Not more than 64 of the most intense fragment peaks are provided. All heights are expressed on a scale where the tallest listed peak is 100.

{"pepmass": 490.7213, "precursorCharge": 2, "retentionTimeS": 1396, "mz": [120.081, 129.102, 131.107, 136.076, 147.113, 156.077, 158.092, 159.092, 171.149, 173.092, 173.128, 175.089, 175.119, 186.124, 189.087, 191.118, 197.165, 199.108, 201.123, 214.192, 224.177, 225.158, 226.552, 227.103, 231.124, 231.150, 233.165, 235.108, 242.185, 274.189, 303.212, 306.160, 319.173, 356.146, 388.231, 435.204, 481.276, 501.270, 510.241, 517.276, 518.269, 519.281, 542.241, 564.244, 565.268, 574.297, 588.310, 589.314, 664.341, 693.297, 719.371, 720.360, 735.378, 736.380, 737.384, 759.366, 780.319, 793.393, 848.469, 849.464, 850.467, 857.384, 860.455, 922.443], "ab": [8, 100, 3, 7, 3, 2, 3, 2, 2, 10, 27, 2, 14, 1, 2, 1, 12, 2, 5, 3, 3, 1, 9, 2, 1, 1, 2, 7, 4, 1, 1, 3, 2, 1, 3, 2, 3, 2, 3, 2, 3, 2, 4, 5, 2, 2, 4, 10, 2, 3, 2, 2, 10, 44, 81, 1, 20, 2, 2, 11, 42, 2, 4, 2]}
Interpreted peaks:
y(1)-NH3: 158.092
a(2): 173.128
y(1): 175.119
b(2): 201.123
y(2): 306.160
y(3): 435.204
y(4): 564.244
y(6): 780.319
Assignment: SLSEEEMR [0.90]
PTMs: none | Protein: Oligopeptide/dipeptide ABC transporter, ATP-binding protein (Ferpe_1459, H9UDD5) | Precursor neutral mass: 979.428 Da | Peptide ends: one end was not made by the enzyme

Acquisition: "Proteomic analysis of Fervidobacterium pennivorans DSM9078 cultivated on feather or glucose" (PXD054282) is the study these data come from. This one is from Fervidobacterium pennivorans DSM 9078. Proteolysis: trypsin. Spectra were acquired on Orbitrap Exploris 480.